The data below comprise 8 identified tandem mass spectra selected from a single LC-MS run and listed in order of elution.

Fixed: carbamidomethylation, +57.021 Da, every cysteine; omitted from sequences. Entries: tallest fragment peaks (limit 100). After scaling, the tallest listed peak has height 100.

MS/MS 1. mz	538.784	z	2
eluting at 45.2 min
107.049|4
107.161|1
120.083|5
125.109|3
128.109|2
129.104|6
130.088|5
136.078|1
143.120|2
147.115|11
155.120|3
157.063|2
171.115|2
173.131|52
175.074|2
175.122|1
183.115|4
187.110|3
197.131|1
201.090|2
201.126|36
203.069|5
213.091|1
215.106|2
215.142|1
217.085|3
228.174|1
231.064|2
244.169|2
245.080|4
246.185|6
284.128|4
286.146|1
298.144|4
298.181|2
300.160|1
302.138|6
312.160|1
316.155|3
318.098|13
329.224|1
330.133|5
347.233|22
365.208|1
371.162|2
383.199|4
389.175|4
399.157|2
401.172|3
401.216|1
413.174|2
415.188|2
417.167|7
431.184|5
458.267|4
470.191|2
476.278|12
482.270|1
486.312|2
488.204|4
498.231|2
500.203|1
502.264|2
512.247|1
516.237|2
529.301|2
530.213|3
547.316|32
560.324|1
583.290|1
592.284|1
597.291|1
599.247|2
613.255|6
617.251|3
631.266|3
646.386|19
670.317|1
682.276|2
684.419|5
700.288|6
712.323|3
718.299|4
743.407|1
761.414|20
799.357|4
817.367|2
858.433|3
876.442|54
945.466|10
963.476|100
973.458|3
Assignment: ISDDVAETVK (99%)
Share of listed intensity explained: 81%
Protein match: Ornithine carbamoyltransferase (argF, A0AAW8R9Z6)
Position in protein: 215-224
What each peak is: y1-H2O = 129.10, y1-NH3 = 130.09, int(VA-CO) = 143.12, y1 = 147.12, int(VA) = 171.12, a2 = 173.13, int(SD-CO) = 175.07, b2-H2O = 183.12, int(DV-CO) = 187.11, int(AE) = 201.09, b2 = 201.13, int(SD) = 203.07, int(DV) = 215.11, y2-H2O = 228.17, int(DD) = 231.06, y2 = 246.19, int(AET-H2O) = 284.13, int(DVA) = 286.15, b3-H2O = 298.14, int(VAE) = 300.16, int(AET) = 302.14, b3 = 316.16, int(SDD) = 318.10, y3-H2O = 329.22, int(DDV) = 330.13, y3 = 347.23, int(DDVA) = 401.17, b4-H2O = 413.17, int(DVAE) = 415.19, int(SDDV) = 417.17, b4 = 431.18, y4-H2O = 458.27, y4 = 476.28, b5-H2O = 512.25, y5-H2O = 529.30, y5 = 547.32, y6 = 646.39, b7-H2O = 712.32, y7-H2O = 743.41, y7 = 761.41, y8-H2O = 858.43, y8 = 876.44, y9-H2O = 945.47, y9 = 963.48

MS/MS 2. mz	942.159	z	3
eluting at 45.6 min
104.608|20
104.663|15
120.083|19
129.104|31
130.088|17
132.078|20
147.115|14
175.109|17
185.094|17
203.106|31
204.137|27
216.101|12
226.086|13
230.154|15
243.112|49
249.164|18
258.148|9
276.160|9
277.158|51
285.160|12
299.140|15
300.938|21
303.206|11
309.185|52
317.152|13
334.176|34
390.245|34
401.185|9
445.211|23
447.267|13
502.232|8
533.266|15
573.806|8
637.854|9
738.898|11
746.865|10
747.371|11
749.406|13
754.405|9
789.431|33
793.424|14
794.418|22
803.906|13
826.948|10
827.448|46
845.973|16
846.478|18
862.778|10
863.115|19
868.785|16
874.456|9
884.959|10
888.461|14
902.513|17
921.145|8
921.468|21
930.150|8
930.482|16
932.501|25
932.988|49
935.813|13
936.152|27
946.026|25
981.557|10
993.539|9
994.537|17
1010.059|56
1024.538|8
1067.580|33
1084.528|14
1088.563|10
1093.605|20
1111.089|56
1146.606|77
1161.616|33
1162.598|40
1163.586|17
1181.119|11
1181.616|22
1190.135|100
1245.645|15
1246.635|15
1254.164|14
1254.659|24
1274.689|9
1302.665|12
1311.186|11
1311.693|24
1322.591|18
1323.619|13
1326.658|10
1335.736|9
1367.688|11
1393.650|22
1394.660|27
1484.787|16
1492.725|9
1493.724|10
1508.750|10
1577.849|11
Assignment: TTNQGTSN[+0.9840]GASLITTTKPNSVVAEQFR as its M+1 isotope (90%)
Share of listed intensity explained: 44%
Protein match: Tyrosine-protein kinase CpsD (CKN69_01920, A0A2R7ZYZ3)
Position in protein: 7-33
What each peak is: imm F = 120.08, a2 = 175.11, b2-H2O = 185.09, b2 = 203.11, int(GAS) = 216.10, b3-H2O = 299.14, b3 = 317.15, int(TNQG) = 401.19, b4 = 445.21, b5 = 502.23, y10++ = 573.81, y11++ = 637.85, y13++ = 738.90, y6 = 749.41, y14++ = 789.43, y15++ = 845.97, y15++ iso1 = 846.48, y25+++ = 874.46, y16++ = 902.51, precursor-H2O+++ = 935.81, precursor-NH3+++ = 936.15, y17++ = 946.03, y18++ = 981.56, y19++ = 1010.06, y20++ = 1067.58, y21++ = 1111.09, y10 = 1146.61, y22++ = 1161.62, y23-H2O++ = 1181.12, y23-NH3++ = 1181.62, y23++ = 1190.14, y24-NH3++ = 1245.65, y24++ = 1254.16, y24++ iso1 = 1254.66, y11 = 1274.69, y25-NH3++ = 1302.67, y25++ = 1311.19, y25++ iso1 = 1311.69, y14 = 1577.85

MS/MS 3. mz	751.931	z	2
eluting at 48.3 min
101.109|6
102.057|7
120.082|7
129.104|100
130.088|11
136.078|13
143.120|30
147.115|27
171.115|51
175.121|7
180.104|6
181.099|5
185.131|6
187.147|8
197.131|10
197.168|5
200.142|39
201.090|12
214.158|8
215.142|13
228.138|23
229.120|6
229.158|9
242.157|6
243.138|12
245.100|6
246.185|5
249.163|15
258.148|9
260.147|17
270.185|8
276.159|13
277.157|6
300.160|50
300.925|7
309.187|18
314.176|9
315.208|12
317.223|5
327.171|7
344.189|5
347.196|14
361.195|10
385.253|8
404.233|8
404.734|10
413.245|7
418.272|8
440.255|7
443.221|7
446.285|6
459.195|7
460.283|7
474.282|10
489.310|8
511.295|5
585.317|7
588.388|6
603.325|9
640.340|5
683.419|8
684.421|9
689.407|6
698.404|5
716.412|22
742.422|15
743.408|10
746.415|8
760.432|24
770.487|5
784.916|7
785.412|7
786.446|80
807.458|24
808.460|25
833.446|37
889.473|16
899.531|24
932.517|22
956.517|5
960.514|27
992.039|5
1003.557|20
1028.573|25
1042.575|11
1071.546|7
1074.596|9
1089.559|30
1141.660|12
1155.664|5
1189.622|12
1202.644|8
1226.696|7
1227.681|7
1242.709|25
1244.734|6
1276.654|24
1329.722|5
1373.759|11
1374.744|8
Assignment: KMTIELPGTALAEK as its M+1 isotope (99%)
Share of listed intensity explained: 38%
Protein match: Oxidoreductase (CKN69_08000, A0A7Z8G4S7)
Position in protein: 250-263
What each peak is: a1 = 101.11, imm E = 102.06, y1-H2O = 129.10, y1-NH3 = 130.09, y1 = 147.12, y2-H2O = 258.15, b2 = 260.15, y2 = 276.16, int(LAE) = 314.18, int(PGTA) = 327.17, int(TIE) = 344.19, y3 = 347.20, b3 = 361.20, int(PGTAL) = 440.26, a4 = 446.29, y4 = 460.28, b4 = 474.28, int(PGTALA) = 511.30, b5-H2O = 585.32, b5 = 603.33, b6-H2O = 698.40, b6 = 716.41, precursor-H2O++ = 742.42, y8 = 786.45, y9 = 899.53, y10 = 1028.57, b10 = 1042.58, y11 = 1141.66, b11 = 1155.66, b12 = 1226.70, y12 = 1242.71, y13 = 1373.76

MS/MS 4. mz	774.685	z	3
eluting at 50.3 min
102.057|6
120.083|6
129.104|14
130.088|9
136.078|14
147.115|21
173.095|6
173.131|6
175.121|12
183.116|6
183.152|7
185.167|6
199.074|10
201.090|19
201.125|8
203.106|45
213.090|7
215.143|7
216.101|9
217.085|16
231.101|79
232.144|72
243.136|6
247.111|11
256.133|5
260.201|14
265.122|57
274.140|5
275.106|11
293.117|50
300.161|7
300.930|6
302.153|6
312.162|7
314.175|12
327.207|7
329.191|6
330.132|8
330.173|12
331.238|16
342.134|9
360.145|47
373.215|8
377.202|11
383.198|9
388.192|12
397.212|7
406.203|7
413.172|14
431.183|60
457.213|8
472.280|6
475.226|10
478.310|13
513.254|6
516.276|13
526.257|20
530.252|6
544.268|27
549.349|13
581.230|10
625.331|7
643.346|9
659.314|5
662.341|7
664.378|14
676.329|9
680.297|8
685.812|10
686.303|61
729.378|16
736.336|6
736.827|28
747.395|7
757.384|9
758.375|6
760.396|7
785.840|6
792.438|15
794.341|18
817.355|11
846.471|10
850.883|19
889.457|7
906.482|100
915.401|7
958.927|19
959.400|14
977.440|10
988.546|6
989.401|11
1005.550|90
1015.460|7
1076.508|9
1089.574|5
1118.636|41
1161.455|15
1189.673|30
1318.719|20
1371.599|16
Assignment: EYLSELDTPIGDGDHGMN[+0.9840]MAR (95%)
Share of listed intensity explained: 28%
Protein match: phosphoenolpyruvate--glycerone phosphotransferase (dhaL, A0A2R8A430)
Position in protein: 22-42
What each peak is: a1 = 102.06, imm Y = 136.08, y1 = 175.12, a2 = 265.12, b2-H2O = 275.11, b2 = 293.12, int(LSE-H2O) = 312.16, int(LSE) = 330.17, y3 = 377.20, int(PIGD) = 383.20, b3-H2O = 388.19, b3 = 406.20, b4-H2O = 475.23, y11++ = 581.23, y6 = 680.30, y13++ = 686.30, y14++ = 736.83, y15++ = 794.34, y7 = 817.36, y16++ = 850.88, y17++ = 915.40, y18++ = 958.93, y9 = 989.40, y19++ = 1015.46, y11 = 1161.46, y13 = 1371.60

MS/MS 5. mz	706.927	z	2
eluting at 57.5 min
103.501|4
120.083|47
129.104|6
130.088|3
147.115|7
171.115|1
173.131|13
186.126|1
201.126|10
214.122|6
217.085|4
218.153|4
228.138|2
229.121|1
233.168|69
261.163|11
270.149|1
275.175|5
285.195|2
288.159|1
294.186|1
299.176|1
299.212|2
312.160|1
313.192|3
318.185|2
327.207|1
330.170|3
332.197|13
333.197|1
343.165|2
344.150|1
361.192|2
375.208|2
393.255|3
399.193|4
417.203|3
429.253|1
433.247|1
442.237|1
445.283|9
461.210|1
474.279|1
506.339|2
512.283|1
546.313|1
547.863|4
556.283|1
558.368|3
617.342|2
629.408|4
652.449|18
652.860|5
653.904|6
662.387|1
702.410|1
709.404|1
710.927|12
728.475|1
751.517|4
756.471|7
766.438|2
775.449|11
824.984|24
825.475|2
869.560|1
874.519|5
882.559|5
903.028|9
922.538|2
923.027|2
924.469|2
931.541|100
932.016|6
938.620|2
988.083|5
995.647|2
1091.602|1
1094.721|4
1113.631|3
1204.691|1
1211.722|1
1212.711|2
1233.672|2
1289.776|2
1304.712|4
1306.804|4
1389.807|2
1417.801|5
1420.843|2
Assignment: SISEIMVPPVVIK as its M+1 isotope (90%)
Share of listed intensity explained: 16%
What each peak is: y1-H2O = 129.10, y1-NH3 = 130.09, y1 = 147.12, a2 = 173.13, b2 = 201.13, b3-H2O = 270.15, b3 = 288.16, b4-H2O = 399.19, b4 = 417.20, b5-H2O = 512.28, y6 = 652.45, y12-H2O++ = 653.90, y7 = 751.52, y8 = 882.56, y9 = 995.65, y11 = 1211.72, y12-H2O = 1306.80

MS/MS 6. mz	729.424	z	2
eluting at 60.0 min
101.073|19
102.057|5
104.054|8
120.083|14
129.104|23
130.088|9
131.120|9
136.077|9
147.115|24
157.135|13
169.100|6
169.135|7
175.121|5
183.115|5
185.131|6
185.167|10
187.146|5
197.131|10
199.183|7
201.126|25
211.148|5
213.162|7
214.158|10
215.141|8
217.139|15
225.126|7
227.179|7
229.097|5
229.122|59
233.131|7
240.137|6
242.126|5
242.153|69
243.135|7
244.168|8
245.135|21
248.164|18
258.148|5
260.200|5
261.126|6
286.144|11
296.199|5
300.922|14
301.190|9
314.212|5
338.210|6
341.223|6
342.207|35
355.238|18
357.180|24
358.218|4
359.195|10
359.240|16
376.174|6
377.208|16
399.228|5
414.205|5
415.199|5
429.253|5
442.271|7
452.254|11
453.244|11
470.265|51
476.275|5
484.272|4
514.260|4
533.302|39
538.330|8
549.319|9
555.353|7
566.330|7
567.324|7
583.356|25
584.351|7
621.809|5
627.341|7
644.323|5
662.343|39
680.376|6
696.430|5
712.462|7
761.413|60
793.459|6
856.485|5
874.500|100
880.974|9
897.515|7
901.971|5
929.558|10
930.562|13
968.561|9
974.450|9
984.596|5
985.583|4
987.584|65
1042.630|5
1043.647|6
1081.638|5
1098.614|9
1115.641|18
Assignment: LDLQIIVEGVETK as its M+1 isotope (99%)
Share of listed intensity explained: 67%
What each peak is: imm Q = 101.07, imm E = 102.06, y1-H2O = 129.10, y1-NH3 = 130.09, y1 = 147.12, int(IV-CO) = 185.17, int(II-CO) = 199.18, a2 = 201.13, int(IV) = 213.16, int(LQ-CO) = 214.16, int(II) = 227.18, b2 = 229.12, int(LQ) = 242.15, y2 = 248.16, int(VEG) = 286.14, a3 = 314.21, b3 = 342.21, int(LQI) = 355.24, int(DLQ) = 357.18, y3-H2O = 359.20, y3 = 377.21, int(IVEG) = 399.23, a4 = 442.27, b4-H2O = 452.25, b4-NH3 = 453.24, b4 = 470.27, y4 = 476.28, y5 = 533.30, y10-H2O++ = 549.32, a5 = 555.35, b5-NH3 = 566.33, b5 = 583.36, y6 = 662.34, b6 = 696.43, y7 = 761.41, y8-H2O = 856.49, y8 = 874.50, y9 = 987.58, y10-NH3 = 1098.61, y10 = 1115.64

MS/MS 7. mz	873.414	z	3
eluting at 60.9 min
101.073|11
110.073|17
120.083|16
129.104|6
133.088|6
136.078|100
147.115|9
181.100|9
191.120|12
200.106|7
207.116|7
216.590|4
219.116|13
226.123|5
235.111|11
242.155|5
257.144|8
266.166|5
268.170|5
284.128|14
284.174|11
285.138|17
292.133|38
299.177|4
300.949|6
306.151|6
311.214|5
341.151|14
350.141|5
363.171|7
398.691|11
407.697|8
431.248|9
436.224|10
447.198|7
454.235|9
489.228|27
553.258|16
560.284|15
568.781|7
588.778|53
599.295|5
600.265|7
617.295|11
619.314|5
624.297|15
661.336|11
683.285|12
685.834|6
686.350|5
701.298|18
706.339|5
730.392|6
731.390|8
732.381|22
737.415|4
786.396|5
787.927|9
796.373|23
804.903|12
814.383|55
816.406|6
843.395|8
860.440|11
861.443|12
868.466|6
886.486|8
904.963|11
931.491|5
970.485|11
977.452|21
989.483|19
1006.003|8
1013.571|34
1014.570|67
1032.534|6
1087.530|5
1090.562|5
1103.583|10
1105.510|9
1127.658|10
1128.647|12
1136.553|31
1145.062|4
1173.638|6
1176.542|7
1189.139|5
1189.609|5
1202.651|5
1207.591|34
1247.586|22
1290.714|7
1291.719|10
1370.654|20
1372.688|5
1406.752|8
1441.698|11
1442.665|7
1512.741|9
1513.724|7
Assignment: HFDEATIYQAAYAFEQATEFHK as its M+1 isotope (99%)
Share of listed intensity explained: 64%
Protein match: Glutamyl-tRNA(Gln) amidotransferase subunit A (gatA, A0A5F0MIG2)
Position in protein: 457-478
What each peak is: imm Q = 101.07, imm H = 110.07, imm F = 120.08, y1-H2O = 129.10, imm Y = 136.08, y1 = 147.12, int(AF-CO) = 191.12, int(QA) = 200.11, int(AY-CO) = 207.12, int(AF) = 219.12, int(AY) = 235.11, a2 = 257.14, y2-H2O = 266.17, y2 = 284.17, b2 = 285.14, int(YQ) = 292.13, int(AAY) = 306.15, int(YQA) = 363.17, b7-H2O++ = 398.69, b7++ = 407.70, y3 = 431.25, b8++ = 489.23, b9++ = 553.26, y4 = 560.28, y9++ = 568.78, b10++ = 588.78, b11++ = 624.30, y5 = 661.34, b6-H2O = 683.29, y11++ = 685.83, b6 = 701.30, y6 = 732.38, b7-H2O = 796.37, b7 = 814.38, y7 = 860.44, y7 iso1 = 861.44, b8 = 977.45, y8 = 989.48, b9 = 1105.51, y9 = 1136.55, b10 = 1176.54, y10 = 1207.59, b11 = 1247.59, y11 = 1370.65, y12 = 1441.70, y13 = 1512.74

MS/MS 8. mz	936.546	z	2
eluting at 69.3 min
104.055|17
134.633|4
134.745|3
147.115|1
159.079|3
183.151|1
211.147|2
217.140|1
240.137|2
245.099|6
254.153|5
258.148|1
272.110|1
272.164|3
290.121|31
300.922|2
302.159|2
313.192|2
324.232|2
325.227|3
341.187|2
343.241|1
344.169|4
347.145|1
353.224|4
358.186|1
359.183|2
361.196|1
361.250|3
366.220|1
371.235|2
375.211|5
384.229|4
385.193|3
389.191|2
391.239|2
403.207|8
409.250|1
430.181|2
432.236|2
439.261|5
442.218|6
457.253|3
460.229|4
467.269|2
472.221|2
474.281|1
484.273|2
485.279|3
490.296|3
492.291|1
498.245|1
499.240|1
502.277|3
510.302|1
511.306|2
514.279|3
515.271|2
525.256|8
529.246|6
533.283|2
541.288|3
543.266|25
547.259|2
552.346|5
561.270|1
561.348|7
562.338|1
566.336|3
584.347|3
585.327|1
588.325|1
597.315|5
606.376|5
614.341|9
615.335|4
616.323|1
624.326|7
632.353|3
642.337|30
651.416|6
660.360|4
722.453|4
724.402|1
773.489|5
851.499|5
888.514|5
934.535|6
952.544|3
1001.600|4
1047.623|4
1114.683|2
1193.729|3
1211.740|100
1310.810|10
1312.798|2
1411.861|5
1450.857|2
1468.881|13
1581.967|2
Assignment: TGMLGTVPIIDLVAETIK as its M+1 isotope (99%)
Share of listed intensity explained: 65%
What each peak is: imm M = 104.06, y1 = 147.12, b2 = 159.08, int(PI-CO) = 183.15, int(PI) = 211.15, int(GTV-H2O) = 240.14, int(LGT-H2O) = 254.15, int(GTV) = 258.15, b3-H2O = 272.11, int(LGT) = 272.16, b3 = 290.12, int(GML) = 302.16, int(PII) = 324.23, y3-H2O = 343.24, y3 = 361.25, int(LGTV) = 371.24, a4 = 375.21, b4-H2O = 385.19, b4 = 403.21, a5 = 432.24, int(PIID) = 439.26, b5-H2O = 442.22, b5 = 460.23, y4 = 490.30, b6-H2O = 543.27, int(PIIDL) = 552.35, y11++ = 606.38, b7-H2O = 642.34, int(PIIDLV) = 651.42, y7 = 773.49, y8 = 888.51, y9 = 1001.60, y10 = 1114.68, y11-H2O = 1193.73, y11 = 1211.74, y12 = 1310.81, y13 = 1411.86, y14 = 1468.88, y15 = 1581.97

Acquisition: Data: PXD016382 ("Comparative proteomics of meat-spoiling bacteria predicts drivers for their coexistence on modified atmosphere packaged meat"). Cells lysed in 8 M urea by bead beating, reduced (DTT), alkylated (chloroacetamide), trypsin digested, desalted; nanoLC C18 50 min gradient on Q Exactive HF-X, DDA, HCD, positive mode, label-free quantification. Experimental condition: material: bacterial cells; medium: meat simulation medium; time: exponential growth phase. The proteins were cleaved with trypsin. The spectra come from Q Exactive HF-X, and fragmentation was by HCD.